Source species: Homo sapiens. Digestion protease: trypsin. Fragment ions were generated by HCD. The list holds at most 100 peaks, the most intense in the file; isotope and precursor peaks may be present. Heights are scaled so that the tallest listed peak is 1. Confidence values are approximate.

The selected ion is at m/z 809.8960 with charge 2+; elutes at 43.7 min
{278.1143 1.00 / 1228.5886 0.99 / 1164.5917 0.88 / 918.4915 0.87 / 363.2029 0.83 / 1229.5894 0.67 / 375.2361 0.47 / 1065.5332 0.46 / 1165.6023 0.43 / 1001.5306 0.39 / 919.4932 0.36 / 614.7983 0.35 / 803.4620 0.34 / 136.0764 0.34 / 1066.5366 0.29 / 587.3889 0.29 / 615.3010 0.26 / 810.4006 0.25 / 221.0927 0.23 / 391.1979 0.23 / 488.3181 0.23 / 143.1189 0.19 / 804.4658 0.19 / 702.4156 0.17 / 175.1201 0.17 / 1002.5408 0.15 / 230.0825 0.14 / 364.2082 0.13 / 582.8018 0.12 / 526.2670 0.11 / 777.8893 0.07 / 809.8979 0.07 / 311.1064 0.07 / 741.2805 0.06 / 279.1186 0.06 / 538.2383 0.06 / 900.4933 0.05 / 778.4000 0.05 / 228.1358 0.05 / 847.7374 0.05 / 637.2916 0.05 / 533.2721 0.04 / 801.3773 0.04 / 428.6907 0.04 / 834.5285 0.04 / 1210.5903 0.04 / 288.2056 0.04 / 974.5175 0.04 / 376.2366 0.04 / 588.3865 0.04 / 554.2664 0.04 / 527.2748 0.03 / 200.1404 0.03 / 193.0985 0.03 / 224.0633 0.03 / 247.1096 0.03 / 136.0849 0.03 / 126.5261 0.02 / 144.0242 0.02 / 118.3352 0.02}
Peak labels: 136.0764 is immonium Y; 175.1201 is y1; 193.0985 is a2; 221.0927 is b2; 228.1358 is int GGI; 278.1143 is b3; 279.1186 is b3 isotope; 288.2056 is y2; 311.1064 is int YM[Oxidation]; 363.2029 is a4; 364.2082 is a4 isotope; 375.2361 is y3; 376.2366 is y3 isotope; 391.1979 is b4; 488.3181 is y4; 526.2670 is a5; 527.2748 is a5 isotope; 533.2721 is y9^2+; 554.2664 is b5; 582.8018 is y10-CH4SO^2+; 587.3889 is y5; 614.7983 is y10^2+; 615.3010 is y10^2+ isotope; 702.4156 is y6; 801.3773 is p-NH3^2+; 803.4620 is y7; 804.4658 is y7 isotope; 809.8979 is p^2+; 918.4915 is y8; 919.4932 is y8 isotope; 1001.5306 is y9-CH4SO; 1002.5408 is y9-CH4SO isotope; 1065.5332 is y9; 1066.5366 is y9 isotope; 1164.5917 is y10-CH4SO; 1165.6023 is y10-CH4SO isotope; 1210.5903 is y10-H2O; 1228.5886 is y10; 1229.5894 is y10 isotope
Ranking: {"YGGIYM[Oxidation]DTDVISIR": "99%"}
Chemical formula: C71H111N17O24S
Calculated monoisotopic mass: 1617.7709 Da
Precursor error: +4.1 ppm
Intensity explained: 90%
Backbone bonds with an ion: 12 of 13
Organism: Homo sapiens
Order not shown by the fragments: Y1-G2